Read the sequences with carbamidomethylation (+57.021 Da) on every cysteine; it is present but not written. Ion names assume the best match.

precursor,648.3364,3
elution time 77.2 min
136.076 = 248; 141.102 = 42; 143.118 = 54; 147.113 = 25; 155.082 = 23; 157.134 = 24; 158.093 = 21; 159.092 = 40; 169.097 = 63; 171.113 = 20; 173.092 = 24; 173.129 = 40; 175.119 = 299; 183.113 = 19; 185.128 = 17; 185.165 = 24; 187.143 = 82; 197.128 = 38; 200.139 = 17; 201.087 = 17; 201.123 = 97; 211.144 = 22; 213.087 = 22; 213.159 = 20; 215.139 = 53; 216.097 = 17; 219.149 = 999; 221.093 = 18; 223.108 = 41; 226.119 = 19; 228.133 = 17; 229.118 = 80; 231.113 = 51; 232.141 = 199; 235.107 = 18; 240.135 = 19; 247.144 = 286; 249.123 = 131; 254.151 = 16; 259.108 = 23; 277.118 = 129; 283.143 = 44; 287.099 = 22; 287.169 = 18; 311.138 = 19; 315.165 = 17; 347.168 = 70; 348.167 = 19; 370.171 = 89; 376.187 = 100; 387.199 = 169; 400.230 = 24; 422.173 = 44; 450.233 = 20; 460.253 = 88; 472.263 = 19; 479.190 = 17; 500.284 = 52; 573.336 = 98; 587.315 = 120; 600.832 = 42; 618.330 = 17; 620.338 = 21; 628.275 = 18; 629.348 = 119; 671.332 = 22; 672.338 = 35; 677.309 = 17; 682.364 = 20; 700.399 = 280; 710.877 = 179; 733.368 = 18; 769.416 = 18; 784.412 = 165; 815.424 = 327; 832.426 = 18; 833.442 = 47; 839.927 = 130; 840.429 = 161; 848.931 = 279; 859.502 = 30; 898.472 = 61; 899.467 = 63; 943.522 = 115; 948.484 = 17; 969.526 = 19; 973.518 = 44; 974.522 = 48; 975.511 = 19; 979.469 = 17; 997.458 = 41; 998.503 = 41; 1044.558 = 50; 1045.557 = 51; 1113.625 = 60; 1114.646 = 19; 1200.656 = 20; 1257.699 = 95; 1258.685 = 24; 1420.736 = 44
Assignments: 175.119 = y1+ +R, 387.199 = y3+ +PD, 500.284 = y4+ +L, 587.315 = y5+ +S, 700.399 = y6+ +L, 815.424 = y7+ +N(+0.98), 943.522 = y8+ +K, 472.263 = y8++, 1113.625 = y10+ +GL, 1200.656 = y11+ +S, 600.832 = y11++, 629.348 = y12++ +G, 1420.736 = y13+ +Y, 710.877 = y13++, 784.412 = y14++ +F, 848.931 = y15++ +E, 898.472 = y16++ +V, 247.144 = b2+ +FV, 376.187 = b3+ +E, 158.093 = y1-NH3+, 370.171 = y3-NH3+, 620.338 = y12-H2O++, 839.927 = y15-H2O++, 219.149 = a2+, 143.118 = internal GL-CO, 171.113 = internal GL, 173.129 = internal LS-CO, 183.113 = internal LS-H2O, 201.123 = internal LS, 211.144 = internal LP, 213.087 = internal PD, 221.093 = internal YG, 229.118 = internal VE, 249.123 = internal EF-CO, 259.108 = internal EF-H2O, 277.118 = internal EF, 283.143 = internal FY-CO, 311.138 = internal FY, 315.165 = internal GSGL, 136.076 = immonium Y, 840.429 = y15-H2O++ 13C
Candidate peptides:
1) FVEFYGSGLKN(+0.98)LSLPDR | 0.99
Modified residues: deamidation on N11 | Elemental formula: C90H135N21O27 | Calculated monoisotopic mass: 1941.9836 Da | Matched intensity: 71% | Bonds covered: 14 of 16 | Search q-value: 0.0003 | Taxon: Myxococcus xanthus | Neutral mass: 1941.987 Da | Stretches of unproven order: G8-L9, P15-D16

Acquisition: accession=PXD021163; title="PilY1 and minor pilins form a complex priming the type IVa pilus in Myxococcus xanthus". The specimen is from Myxococcus xanthus DK 1622. The peptides come from proteins digested with trypsin. What were the spectra measured on? Q Exactive.